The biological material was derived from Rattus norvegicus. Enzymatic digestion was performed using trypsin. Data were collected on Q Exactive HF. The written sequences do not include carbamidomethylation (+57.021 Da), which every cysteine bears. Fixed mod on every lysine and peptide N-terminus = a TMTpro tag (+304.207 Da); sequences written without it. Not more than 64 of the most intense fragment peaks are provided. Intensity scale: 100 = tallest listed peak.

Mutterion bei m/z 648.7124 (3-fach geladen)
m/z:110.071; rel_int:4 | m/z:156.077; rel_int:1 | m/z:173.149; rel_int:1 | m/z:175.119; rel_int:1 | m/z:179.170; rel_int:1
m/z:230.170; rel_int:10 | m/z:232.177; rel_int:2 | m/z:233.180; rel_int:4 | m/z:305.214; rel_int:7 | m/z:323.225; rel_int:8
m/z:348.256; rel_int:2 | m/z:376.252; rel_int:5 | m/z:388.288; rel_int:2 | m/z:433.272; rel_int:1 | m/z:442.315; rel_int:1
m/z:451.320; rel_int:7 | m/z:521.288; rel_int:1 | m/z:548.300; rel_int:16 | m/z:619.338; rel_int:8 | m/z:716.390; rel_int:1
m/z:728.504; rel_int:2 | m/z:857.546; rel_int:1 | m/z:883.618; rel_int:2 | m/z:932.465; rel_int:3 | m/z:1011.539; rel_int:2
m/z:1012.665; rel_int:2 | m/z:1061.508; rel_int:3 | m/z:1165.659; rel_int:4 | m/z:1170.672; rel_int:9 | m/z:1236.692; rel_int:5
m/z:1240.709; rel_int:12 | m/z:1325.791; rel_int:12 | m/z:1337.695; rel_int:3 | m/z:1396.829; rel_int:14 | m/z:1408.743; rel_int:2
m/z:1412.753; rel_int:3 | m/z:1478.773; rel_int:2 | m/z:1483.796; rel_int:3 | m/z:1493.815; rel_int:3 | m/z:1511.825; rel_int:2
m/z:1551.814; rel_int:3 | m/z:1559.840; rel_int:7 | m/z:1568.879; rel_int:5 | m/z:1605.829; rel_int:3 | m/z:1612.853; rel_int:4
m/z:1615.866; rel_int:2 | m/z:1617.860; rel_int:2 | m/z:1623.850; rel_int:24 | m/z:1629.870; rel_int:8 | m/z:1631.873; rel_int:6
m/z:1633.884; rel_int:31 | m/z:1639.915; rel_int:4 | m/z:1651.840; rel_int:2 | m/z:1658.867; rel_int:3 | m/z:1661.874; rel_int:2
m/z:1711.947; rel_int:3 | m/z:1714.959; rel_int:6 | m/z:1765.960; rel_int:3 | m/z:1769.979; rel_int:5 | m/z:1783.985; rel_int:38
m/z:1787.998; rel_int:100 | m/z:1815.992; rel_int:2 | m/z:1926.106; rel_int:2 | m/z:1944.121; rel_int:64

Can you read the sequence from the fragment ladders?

The neutral mass calculated from the precursor m/z 648.7124 and charge 3+ is 1943.115 Da.

y series read C-terminus first; origin at water plus a proton (19.018):
y1 451.320: +432.302 = K(+304.21)
y2 883.618: +432.298 = K(+304.21)
y3 1012.665: +129.047 = E
y(n) 1325.791: +313.126 = a stretch that the mass alone does not identify
y(n) 1396.829: +71.038 = A
y(n) 1568.879: +172.050 = possibly D + G (order not shown)
MH+ exceeds the last y ion by 375.24, corresponding to A with the terminal +304.21

Series: b; read from: N-terminus; start: a proton (1.007):
b1 376.252: +375.245 = A with the terminal +304.21
b2 433.272: +57.020 = G
b3 548.300: +115.028 = D
b4 619.338: +71.038 = A
b5 716.390: +97.052 = P
b7 932.465: +216.075 = possibly D + T, or E + S (order not shown)
b8 1061.508: +129.043 = E
b9 1493.815: +432.307 = K(+304.21)
From: last b ion; to: whole peptide (MH+ - H2O); difference: 432.30 = K(+304.21)

What the steps support is AGDAP{216.075}EKK; they leave the rest open.

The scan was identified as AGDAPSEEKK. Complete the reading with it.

216.075 Da is SE, whose residues add up to 216.075.
Whole peptide: calculated 1943.115 Da, measured 1943.115.

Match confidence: almost certain, 99%
Fragment ions: 451.320 = y(1), 883.618 = y(2), 442.315 = y(2)++, 1012.665 = y(3), 1325.791 = y(6), 1396.829 = y(7), 1568.879 = y(9), 376.252 = b(1), 433.272 = b(2), 548.300 = b(3), 619.338 = b(4), 716.390 = b(5), 932.465 = b(7), 1061.508 = b(8), 1493.815 = b(9), 348.256 = a(1), 1944.121 = precursor, 305.214 = tag ion